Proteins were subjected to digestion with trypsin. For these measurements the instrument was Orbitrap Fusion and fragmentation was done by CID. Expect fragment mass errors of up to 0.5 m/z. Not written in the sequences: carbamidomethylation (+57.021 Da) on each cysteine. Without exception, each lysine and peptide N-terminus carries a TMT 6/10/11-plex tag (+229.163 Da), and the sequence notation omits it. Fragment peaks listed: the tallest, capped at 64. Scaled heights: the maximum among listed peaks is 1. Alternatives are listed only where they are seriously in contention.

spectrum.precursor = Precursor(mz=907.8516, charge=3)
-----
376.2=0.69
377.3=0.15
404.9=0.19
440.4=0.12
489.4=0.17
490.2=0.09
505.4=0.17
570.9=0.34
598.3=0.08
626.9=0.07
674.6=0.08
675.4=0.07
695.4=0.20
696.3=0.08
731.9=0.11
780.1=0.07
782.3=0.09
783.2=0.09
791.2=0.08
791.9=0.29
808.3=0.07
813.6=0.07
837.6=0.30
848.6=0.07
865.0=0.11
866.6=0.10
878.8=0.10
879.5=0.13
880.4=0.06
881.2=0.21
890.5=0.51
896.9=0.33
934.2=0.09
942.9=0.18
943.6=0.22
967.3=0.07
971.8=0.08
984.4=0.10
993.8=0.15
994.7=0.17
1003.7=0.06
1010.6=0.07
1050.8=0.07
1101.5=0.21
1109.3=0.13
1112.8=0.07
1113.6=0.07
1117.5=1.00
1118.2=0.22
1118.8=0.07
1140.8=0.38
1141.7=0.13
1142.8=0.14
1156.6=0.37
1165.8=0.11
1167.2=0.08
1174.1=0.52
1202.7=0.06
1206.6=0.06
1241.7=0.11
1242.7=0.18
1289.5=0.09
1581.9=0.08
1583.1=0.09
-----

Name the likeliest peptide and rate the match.
IAPAILANFPGSVEQFYNALK
Confidence in the match: 0.99
Next best: none in contention

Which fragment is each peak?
{"376.2": "y1", "489.4": "y2", "674.6": "y4", "837.6": "y5", "984.4": "y6", "1241.7": "y8", "1581.9": "y12", "791.9": "y12++", "865.0": "y13++", "695.4": "b5", "404.9": "b6++", "879.5": "b7", "440.4": "b7++", "993.8": "b8", "1140.8": "b9", "570.9": "b9++", "942.9": "b16++", "1117.5": "b19++", "1174.1": "b20++", "934.2": "b16-H2O++", "377.3": "y1 M+1", "696.3": "b5 M+1", "880.4": "b7 M+1", "1141.7": "b9 M+1", "1583.1": "y12 M+1"}

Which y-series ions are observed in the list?
y1, y2, y4, y5, y6, y8, y12 and y13.